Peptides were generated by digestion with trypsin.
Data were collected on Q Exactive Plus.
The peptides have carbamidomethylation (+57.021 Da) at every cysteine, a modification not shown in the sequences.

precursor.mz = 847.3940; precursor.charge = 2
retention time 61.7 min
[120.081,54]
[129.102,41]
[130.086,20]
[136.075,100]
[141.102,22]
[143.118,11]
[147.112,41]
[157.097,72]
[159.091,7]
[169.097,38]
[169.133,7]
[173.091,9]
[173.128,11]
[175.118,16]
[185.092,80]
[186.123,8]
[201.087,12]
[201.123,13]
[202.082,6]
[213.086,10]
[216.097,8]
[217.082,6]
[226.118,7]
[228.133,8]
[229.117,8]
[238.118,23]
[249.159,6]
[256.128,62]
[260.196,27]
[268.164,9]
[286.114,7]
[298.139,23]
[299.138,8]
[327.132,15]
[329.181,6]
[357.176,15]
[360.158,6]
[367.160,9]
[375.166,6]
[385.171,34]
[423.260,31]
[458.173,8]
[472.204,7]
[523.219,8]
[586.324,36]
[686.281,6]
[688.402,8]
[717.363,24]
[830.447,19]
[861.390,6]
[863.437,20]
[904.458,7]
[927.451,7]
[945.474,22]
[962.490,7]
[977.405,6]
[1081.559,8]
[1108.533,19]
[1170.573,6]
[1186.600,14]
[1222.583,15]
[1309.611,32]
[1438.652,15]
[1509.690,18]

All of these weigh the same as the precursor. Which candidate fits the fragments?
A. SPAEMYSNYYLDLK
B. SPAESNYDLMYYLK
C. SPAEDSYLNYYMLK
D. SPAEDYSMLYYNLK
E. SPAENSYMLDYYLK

It is B, SPAESNYDLMYYLK.

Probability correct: 99%
Fragment assignments: y1-H2O at 129.10, y1-NH3 at 130.09, imm(Y) at 136.08, int PA-CO at 141.10, y1 at 147.11, a2 at 157.10, int PA at 169.10, int AE-CO at 173.09, b2 at 185.09, int AE at 201.09, int DL-CO at 201.12, int SN at 202.08, int ES at 217.08, a3 at 228.13, int DL at 229.12, b3-H2O at 238.12, b3 at 256.13, y2 at 260.20, int PAE at 298.14, int YY-CO at 299.14, int YY at 327.13, a4 at 357.18, int DLM at 360.16, b4-H2O at 367.16, b4 at 385.17, y3 at 423.26, int MYY at 458.17, b5 at 472.20, int YDLM at 523.22, y4 at 586.32, y5 at 717.36, y6 at 830.45, y7 at 945.47, y8 at 1108.53, y9 at 1222.58, y10 at 1309.61, y11 at 1438.65, y12 at 1509.69